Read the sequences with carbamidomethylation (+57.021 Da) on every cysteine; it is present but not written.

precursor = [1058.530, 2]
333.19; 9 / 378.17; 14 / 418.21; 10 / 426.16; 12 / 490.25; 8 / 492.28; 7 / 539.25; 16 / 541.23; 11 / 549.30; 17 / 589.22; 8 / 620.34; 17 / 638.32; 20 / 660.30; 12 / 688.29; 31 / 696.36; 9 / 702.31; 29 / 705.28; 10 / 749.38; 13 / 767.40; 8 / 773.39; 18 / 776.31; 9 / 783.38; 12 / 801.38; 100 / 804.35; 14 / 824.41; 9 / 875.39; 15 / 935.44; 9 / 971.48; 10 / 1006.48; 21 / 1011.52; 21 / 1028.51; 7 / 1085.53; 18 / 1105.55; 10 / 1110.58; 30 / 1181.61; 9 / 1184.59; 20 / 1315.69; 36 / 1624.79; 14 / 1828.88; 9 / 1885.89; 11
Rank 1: YVDYFLPIVADAEAGFGGVL, probability 99%
Mods: none | Formula: C102H146N20O29 | Monoisotopic mass: 2115.0565 Da | Share of listed intensity explained: 68% | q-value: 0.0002 | Residues whose order the peaks leave open: Y1-D3, P7-I8, D11-A12, F16-G17, V19-L20
Explained peaks:
333.19; 9 unknown / 378.17; 14 b3 / 418.21; 10 unknown / 426.16; 12 DYF internal / 490.25; 8 unknown / 492.28; 7 y5 / 539.25; 16 DYFL internal / 541.23; 11 b4 / 549.30; 17 y6 / 589.22; 8 unknown / 620.34; 17 y7 / 638.32; 20 unknown / 660.30; 12 a5 / 688.29; 31 b5 / 696.36; 9 unknown / 702.31; 29 unknown / 705.28; 10 unknown / 749.38; 13 y8 / 767.40; 8 unknown / 773.39; 18 a6 / 776.31; 9 unknown / 783.38; 12 b6-H2O / 801.38; 100 b6 / 804.35; 14 unknown / 824.41; 9 unknown / 875.39; 15 unknown / 935.44; 9 y10 / 971.48; 10 unknown / 1006.48; 21 y11 / 1011.52; 21 b8 / 1028.51; 7 unknown / 1085.53; 18 unknown / 1105.55; 10 y12 / 1110.58; 30 b9 / 1181.61; 9 b10 / 1184.59; 20 unknown / 1315.69; 36 y14 / 1624.79; 14 b15 / 1828.88; 9 b17 / 1885.89; 11 b18

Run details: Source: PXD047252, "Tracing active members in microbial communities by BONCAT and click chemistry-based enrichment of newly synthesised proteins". Organisms in this study: Saccharomyces cerevisiae and Escherichia coli str. K-12 substr. W3110. The sample: extract: newly synthesised protein eluate (amino acid-blocked streptavidin beads). Digestion protease: trypsin. Instrument of acquisition: Bruker Daltonics timsTOF series.